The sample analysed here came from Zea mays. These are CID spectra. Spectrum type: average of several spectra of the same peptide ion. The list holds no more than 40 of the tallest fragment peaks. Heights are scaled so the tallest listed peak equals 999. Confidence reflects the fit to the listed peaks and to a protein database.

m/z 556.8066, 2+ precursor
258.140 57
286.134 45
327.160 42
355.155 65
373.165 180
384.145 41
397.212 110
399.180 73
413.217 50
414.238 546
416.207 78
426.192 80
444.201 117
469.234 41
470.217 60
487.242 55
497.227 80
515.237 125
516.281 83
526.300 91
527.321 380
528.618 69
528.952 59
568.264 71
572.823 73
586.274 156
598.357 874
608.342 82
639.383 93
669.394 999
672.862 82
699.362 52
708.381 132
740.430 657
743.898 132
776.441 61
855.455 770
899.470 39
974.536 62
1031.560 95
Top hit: SGLDAAAIPAAR (prob. 0.99)
Elemental formula: C47H81N15O16; Calculated mass: 1111.5986 Da; Intensity explained: 79%; Cleavages seen: 6 of 11; Order taken from the database: S1-L3, P9-R12
Peak annotations: b3 at 258.140, int. GLD at 286.134, b4-18 at 355.155, b4 at 373.165, y4-17 at 397.212, y4 at 414.238, a5 at 416.207, b5-18 at 426.192, b5 at 444.201, a6 at 487.242, b6-18 at 497.227, b6 at 515.237, y5 at 527.321, b7-18 at 568.264, b7 at 586.274, y6 at 598.357, y7 at 669.394, b8 at 699.362, y8 at 740.430, y9 at 855.455